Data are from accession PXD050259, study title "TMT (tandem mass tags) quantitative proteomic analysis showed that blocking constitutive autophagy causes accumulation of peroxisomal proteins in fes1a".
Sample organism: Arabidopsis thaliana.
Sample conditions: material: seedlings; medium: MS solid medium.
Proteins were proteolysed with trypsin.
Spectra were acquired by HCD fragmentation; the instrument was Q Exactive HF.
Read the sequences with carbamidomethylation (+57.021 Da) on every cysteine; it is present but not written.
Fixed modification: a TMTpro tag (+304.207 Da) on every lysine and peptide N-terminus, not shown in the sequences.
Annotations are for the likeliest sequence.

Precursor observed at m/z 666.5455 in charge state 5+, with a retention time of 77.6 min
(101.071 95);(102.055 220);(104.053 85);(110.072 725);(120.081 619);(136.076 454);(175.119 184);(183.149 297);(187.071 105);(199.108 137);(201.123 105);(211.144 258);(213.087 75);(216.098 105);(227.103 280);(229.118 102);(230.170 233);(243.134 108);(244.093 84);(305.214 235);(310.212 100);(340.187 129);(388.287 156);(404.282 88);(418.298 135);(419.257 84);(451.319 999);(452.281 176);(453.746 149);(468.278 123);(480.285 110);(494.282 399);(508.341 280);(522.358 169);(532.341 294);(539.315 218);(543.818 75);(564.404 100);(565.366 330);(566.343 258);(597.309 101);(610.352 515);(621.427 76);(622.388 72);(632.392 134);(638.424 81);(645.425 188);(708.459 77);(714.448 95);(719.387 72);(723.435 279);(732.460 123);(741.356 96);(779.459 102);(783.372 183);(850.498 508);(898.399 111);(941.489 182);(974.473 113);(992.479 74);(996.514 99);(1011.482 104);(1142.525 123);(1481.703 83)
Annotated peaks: 175.12: y1 +R, 597.31: y5, 783.37: y7 +GE, 898.40: y8 +D, 1011.48: y9 +L, 1142.53: y10 +M, 1481.70: y13 +PEI, 741.36: y13^2+, 468.28: b1 +Y, 539.32: b2 +A, 610.35: b3 +A, 723.44: b4 +I, 310.21: LVP internal, 340.19: PEI internal, 101.07: imm(Q), 102.06: imm(E), 104.05: imm(M), 110.07: imm(H), 136.08: imm(Y), 305.21: intact tag
Ranking:
  YAAISQDSGLVPIVEPEIMLDGEHGIDR | 0.90
Mass error: -2.1 ppm; Explained intensity: 33%; Residues the ladder does not order: S5-E15, P16-I18, G22-E23, H24-D27
Another precursor seems to contribute: EVADADSLIASLGK [z=3] - 451.32: y1, 508.34: y2, 621.43: y3, 708.46: y4, 719.39: b4, 992.48: b7